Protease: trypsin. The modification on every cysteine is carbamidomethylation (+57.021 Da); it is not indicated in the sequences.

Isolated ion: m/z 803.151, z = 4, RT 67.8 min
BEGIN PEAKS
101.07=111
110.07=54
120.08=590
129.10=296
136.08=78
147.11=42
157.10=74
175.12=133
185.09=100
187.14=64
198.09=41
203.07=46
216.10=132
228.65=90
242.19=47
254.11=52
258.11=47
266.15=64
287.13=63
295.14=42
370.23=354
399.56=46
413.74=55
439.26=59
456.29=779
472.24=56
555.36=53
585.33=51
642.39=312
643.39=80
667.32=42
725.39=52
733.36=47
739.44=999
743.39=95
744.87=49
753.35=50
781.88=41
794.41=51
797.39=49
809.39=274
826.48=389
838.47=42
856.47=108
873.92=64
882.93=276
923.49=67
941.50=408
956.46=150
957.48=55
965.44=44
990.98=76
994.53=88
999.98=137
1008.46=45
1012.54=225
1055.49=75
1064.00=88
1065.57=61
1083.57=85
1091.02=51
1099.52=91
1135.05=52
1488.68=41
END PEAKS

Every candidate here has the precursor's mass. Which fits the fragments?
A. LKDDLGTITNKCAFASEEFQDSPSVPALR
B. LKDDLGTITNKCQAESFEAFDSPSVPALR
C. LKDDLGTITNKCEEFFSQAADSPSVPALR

C, which is LKDDLGTITNKCEEFFSQAADSPSVPALR. Matching the b and y ions to the spectrum gives 16 for A, 16 for B and 26 for C.

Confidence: very strong, 99%
Peak labels: 175.12 = y1; 456.29 = y4; 228.65 = y4(2+); 555.36 = y5; 642.39 = y6; 739.44 = y7; 370.23 = y7(2+); 826.48 = y8; 413.74 = y8(2+); 941.50 = y9; 1012.54 = y10; 1083.57 = y11; 242.19 = b2; 472.24 = b4; 585.33 = b5; 743.39 = b7; 856.47 = b8; 744.87 = b13(2+); 809.39 = b14(2+); 882.93 = b15(2+); 956.46 = b16(2+); 999.98 = b17(2+); 1064.00 = b18(2+); 1099.52 = b19(2+); 733.36 = b19(3+); 1135.05 = b20(2+); 439.26 = y4-NH3; 923.49 = y9-H2O; 994.53 = y10-H2O; 1065.57 = y11-H2O; 725.39 = b7-H2O; 838.47 = b8-H2O; 873.92 = b15-H2O(2+); 990.98 = b17-H2O(2+); 1055.49 = b18-NH3(2+); 1091.02 = b19-NH3(2+); 157.10 = int. SP-CO; 185.09 = int. SP; 198.09 = int. TN-H2O; 203.07 = int. DS; 216.10 = int. TN; 258.11 = int. AAD; 287.13 = int. SQA; 295.14 = int. FF; 101.07 = imm. Q; 120.08 = imm. F; 643.39 = y6 iso1